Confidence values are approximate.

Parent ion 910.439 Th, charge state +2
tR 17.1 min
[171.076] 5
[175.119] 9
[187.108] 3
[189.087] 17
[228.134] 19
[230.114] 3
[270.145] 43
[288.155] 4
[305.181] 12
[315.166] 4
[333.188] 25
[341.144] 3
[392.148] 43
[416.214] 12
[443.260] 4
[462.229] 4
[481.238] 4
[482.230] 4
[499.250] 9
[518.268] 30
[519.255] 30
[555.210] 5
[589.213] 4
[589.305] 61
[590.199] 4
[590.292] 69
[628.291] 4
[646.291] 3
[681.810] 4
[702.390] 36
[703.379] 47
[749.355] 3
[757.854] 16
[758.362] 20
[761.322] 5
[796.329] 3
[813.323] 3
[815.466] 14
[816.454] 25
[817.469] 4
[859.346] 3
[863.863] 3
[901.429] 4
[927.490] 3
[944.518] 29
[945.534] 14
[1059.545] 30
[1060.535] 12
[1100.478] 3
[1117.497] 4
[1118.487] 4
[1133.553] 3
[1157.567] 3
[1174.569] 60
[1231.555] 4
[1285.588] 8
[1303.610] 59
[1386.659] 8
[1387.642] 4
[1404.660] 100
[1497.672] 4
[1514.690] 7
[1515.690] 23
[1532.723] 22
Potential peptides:
1. TSVQTEDDQLIAGQ[Deamidated]SAR: 0.85
2. TSVQTEDDQ[Deamidated]LIAGQSAR: 0.10
The peaks do not settle the modification site.
Share of listed intensity explained: 72%; Order not shown by the fragments: T1-S2, S15-A16
Peak assignments (best match): y1 = 175.119, y3 = 333.188, y4 = 462.229, y5 = 519.255, y6 = 590.292, y7 = 703.379, y8 = 816.454, y9 = 944.518, y10 = 1059.545, y11 = 1174.569, y12 = 1303.610, y13 = 1404.660, y14 = 1532.723, b2 = 189.087, b3 = 288.155, b4 = 416.214, b7 = 761.322, b10 = 1117.497, y9-NH3 = 927.490, y12-H2O = 1285.588, y13-H2O = 1386.659, y13-NH3 = 1387.642, y14-H2O = 1514.690, y14-NH3 = 1515.690, y14-H2O++ = 757.854, b2-H2O = 171.076, b3-H2O = 270.145, b5-H2O = 499.250, b6-H2O = 628.291, b10-NH3 = 1100.478, precursor-H2O++ = 901.429, internal SV = 187.108, internal VQ = 228.134, internal QT = 230.114, internal SVQ = 315.166, y14-H2O++ 13C = 758.362

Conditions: Derived from Homo sapiens. The sample: run type: fraction series; strain: HEK293; material: cells; fraction: 05. The protease used was trypsin. Fragmentation was carried out by HCD.